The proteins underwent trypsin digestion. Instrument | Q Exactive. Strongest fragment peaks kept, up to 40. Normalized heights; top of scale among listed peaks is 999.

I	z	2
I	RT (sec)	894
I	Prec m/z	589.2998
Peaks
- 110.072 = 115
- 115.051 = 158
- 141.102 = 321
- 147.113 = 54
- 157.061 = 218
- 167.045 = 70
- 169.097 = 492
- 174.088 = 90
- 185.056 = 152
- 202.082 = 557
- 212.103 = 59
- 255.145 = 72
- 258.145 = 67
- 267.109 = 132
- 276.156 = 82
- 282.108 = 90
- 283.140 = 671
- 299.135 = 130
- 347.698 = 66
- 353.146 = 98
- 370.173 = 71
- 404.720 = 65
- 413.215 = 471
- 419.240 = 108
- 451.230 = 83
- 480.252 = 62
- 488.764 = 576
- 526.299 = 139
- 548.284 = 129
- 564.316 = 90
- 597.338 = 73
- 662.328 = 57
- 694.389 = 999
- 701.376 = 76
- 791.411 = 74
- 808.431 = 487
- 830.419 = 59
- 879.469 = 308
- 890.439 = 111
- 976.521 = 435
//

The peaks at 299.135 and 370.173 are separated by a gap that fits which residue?
Gap: 71.038 | Match: alanine (A) | Residue mass: 71.037

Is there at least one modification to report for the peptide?
None.

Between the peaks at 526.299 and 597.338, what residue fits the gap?
Spacing 71.039 -> alanine (A), residue mass 71.037.

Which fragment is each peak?
y1 +K 147.113
y2 +E 276.156
y3 +H 413.215
y4 +I 526.299
y5 +A 597.338
y6 +P 694.389
y6 2+ 347.698
y7 +N 808.431
y7 2+ 404.720
y8 +A 879.469
y9 +P 976.521
y9 2+ 488.764
b2 +SN 202.082
b3 +P 299.135
b4 +A 370.173
y2-H2O 258.145
y7-NH3 791.411
y9-NH3 2+ 480.252
b2-NH3 185.056
b3-NH3 282.108
b4-NH3 353.146
a2 174.088
internal PA-CO 141.102
internal PA 169.097
internal NP 212.103
internal HE 267.109
internal NPA 283.140
internal PAIH 419.240
internal AIHE 451.230
internal PAIHE 548.284
internal PANPAI 564.316
immonium H 110.072

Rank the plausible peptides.
SNPANPAIHEK
ID confidence: 0.99